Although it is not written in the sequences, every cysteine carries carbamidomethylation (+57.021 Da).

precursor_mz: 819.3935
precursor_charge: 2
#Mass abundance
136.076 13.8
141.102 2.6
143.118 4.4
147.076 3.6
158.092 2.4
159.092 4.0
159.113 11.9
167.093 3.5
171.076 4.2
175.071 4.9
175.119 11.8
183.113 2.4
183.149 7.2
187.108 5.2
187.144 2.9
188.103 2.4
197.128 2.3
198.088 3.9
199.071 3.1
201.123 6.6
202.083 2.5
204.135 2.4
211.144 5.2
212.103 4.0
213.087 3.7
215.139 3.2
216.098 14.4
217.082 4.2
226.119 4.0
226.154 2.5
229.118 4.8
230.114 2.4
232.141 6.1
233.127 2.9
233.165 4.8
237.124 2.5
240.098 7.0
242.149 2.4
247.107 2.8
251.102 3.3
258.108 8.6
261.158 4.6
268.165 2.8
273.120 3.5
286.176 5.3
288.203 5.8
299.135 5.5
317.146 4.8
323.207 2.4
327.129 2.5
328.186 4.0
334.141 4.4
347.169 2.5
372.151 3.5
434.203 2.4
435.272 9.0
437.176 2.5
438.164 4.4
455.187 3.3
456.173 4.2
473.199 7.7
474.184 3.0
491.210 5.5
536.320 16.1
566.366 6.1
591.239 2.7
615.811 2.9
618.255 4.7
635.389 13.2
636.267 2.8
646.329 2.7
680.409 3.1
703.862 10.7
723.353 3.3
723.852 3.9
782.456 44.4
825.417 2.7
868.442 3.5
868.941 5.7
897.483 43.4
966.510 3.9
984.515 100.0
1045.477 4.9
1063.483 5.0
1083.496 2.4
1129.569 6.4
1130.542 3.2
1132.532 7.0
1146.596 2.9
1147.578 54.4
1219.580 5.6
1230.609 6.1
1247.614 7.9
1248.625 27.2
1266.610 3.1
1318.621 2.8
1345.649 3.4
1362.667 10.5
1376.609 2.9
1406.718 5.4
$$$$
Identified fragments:
175.119,y1 +R
288.203,y2 +I
435.272,y3 +F
536.320,y4 +T
635.389,y5 +V
782.456,y6 +F
897.483,y7 +N(deam)
984.515,y8 +S
1147.578,y9 +Y
1248.625,y10 +T
1362.667,y11 +N
175.071,b2 +SS
491.210,b5 +TNT
158.092,y1-NH3
966.510,y8-H2O
1129.569,y9-H2O
1130.542,y9-NH3
1230.609,y10-H2O
615.811,y10-H2O++
1345.649,y11-NH3
723.353,y12-H2O++
723.852,y12-NH3++
258.108,b3-H2O
372.151,b4-H2O
473.199,b5-H2O
474.184,b5-NH3
636.267,b6-H2O
147.076,a2
183.113,int(VT-H2O)
188.103,int(TN-CO)
198.088,int(TN-H2O)
201.123,int(VT)
216.098,int(TN)
233.165,int(FI-CO)
251.102,int(YS)
261.158,int(FI)
299.135,int(TNT-H2O)
317.146,int(TNT)
136.076,Imm-Y
Call: SSTNTYSN(deam)FVTFIR, secure, 99%
Mass error: -0.5 ppm; Backbone bonds with an ion: 12 of 13; Observed mass: 1636.772 Da; Order not shown by the fragments: none

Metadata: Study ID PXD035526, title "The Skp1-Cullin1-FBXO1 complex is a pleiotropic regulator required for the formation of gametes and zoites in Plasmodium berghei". The analysed material came from Plasmodium berghei anka. The sample: strain: ANKA; extract: anti-HA co-immunoprecipitation.